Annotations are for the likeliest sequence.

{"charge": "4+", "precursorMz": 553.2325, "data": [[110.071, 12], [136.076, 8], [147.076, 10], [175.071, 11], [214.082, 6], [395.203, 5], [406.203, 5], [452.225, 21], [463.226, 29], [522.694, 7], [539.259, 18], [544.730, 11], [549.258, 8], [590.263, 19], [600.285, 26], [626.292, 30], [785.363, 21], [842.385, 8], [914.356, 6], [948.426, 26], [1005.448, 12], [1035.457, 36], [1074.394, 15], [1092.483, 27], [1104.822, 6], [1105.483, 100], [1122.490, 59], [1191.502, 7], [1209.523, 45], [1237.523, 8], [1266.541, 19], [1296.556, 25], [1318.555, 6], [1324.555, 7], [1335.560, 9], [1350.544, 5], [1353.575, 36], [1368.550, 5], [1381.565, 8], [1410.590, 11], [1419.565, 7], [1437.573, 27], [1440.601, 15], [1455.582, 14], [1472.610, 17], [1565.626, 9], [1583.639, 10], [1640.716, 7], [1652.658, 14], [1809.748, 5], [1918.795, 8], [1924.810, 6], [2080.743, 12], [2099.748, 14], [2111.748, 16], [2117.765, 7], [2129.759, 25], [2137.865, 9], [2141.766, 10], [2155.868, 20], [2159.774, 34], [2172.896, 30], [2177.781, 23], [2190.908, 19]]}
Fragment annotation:
- 1122.49: y11
- 1209.52: y12
- 1353.58: y14
- 1035.46: y10
- 463.23: y5
- 948.43: y9
- 600.29: y6
- 1296.56: y13
- 785.36: y8
- 1440.60: y15
- 110.07: Imm-H
- 175.07: int. SS
- 147.08: int. SS-CO
- 1335.56: y14-H2O
- 136.08: Imm-Y
- 1191.50: y12-H2O
- 914.36: b9
- 406.20: y4
Interpretation: SEQH[+57.0215]GSSSGSSSSYGQHGSGSR (confidence 25%); or [+57.0215]-SEQHGSSSGSSSSYGQHGSGSR (confidence 20%); or SE[+57.0215]QHGSSSGSSSSYGQHGSGSR (confidence 5%)
Observed mass: 2208.901 Da

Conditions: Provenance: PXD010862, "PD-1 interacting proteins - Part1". Biological source: Mus musculus. Conditions of this sample: material: CD4+ effector T cells; extract: Strep-Tactin affinity purification of PD-1 complexes. Enzyme used for proteolysis: trypsin. Instrument = Orbitrap Fusion Lumos. Note that fragments of known charge are reported as if singly charged.